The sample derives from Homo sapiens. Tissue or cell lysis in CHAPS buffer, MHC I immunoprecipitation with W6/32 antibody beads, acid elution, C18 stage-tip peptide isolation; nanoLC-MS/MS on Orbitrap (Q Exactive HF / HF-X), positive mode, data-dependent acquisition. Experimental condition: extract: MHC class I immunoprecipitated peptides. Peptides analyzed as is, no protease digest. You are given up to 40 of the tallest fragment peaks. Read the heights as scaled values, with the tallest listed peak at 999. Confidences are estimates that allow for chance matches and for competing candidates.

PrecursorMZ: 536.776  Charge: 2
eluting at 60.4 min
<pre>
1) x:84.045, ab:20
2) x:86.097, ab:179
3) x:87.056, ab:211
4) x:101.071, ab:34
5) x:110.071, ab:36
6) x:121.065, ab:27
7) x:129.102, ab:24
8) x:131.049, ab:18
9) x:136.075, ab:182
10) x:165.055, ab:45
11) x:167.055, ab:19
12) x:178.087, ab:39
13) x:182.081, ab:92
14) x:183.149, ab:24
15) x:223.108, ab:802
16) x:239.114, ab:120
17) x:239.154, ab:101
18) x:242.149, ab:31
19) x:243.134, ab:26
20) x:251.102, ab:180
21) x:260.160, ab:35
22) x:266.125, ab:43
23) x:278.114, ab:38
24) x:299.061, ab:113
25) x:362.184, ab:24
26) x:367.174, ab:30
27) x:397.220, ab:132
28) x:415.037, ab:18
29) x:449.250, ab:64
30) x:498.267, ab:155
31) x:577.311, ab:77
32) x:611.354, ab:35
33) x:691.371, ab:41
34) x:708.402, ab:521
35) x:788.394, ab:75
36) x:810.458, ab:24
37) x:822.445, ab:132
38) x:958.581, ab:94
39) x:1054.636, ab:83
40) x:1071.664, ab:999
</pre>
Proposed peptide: SYNPITHQL (confidence 99%)
Mods: none
Chemical formula: C48H73N13O15
Matched intensity: 63%
Protein match: Intraflagellar transport protein 122 homolog (IFT122, Q9HBG6)
Protein positions: 100-108
Species: Homo sapiens
Residues the ladder does not order: S1-Y2, Q8-L9
Matched peaks: {"a2": 223.108, "y6": 708.402, "immonium N": 87.056, "immonium Y": 136.075, "b2": 251.102, "immonium L/I": 86.097, "y4": 498.267, "y7": 822.445, "y3": 397.220, "TH internal": 239.114, "PITHQ internal": 577.311, "PITH internal": 449.250, "HQ internal": 266.125, "y6-NH3": 691.371, "YN internal": 278.114, "immonium H": 110.071, "y2": 260.160, "y5": 611.354, "immonium Q": 101.071, "y2-H2O": 242.149, "THQ internal": 367.174, "y2-NH3": 243.134, "immonium Q-NH3": 84.045}